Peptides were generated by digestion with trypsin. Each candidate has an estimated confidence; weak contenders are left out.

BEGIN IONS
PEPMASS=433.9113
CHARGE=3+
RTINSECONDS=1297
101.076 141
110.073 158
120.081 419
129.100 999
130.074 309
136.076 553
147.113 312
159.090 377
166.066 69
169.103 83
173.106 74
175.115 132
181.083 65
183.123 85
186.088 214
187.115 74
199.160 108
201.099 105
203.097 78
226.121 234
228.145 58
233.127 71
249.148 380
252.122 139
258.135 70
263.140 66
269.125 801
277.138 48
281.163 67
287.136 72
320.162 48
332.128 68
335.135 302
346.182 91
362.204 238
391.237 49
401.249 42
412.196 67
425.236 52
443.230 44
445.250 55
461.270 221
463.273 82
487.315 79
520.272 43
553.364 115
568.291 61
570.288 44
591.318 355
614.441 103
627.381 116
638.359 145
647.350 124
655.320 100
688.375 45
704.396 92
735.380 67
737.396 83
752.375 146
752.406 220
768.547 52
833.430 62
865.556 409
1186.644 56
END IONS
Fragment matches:
y1 +K: 147.113
y3 +SQ: 362.204
y4 +V: 461.270
y5 +W: 647.350
y6 +W: 833.430
y9 +KPQ: 1186.644
immonium W: 159.090
Sequence: LKPQWWVSQK
Chance of being right: 0.90
PTMs: none; Elemental formula: C63H94N16O14; Monoisotopic mass: 1298.7135 Da; Mass error: -1.1 ppm; Bond coverage: 6 of 9; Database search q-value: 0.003; Observed mass: 1298.712 Da; Cleavage: one end was not made by the enzyme; Order not fixed by the main ion series: K2-Q4, S8-Q9